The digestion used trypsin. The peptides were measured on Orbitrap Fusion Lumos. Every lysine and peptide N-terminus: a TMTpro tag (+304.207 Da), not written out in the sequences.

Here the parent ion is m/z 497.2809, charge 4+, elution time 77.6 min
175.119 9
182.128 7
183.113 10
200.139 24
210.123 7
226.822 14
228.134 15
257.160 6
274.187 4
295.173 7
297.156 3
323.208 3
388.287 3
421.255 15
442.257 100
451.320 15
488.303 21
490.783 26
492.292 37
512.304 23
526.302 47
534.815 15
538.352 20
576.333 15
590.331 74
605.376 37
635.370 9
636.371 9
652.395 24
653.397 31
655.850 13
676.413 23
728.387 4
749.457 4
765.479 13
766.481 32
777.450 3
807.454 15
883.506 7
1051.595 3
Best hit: RHGLDPAQMALAFVR - very high
Elemental formula: C82[13C]7H145N25[15N]2O22S; Precursor error: -0.4 ppm; Explained intensity: 57%; Cleavages seen: 10 of 14; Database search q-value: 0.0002; Neutral mass: 1985.094 Da; Residues the ladder does not order: R1-D5
Labelled peaks: 442.257 [b5++], 590.331 [b8++], 526.302 [b7++], 492.292 [y4], 605.376 [y5], 490.783 [b6++], 676.413 [y6], 421.255 [y3], 807.454 [y7], 655.850 [b9++], 175.119 [y1], 883.506 [b5], 295.173 [b5+++], 257.160 [y2-NH3], 274.187 [y2], 297.156 [internal-PAQ], 1051.595 [b7]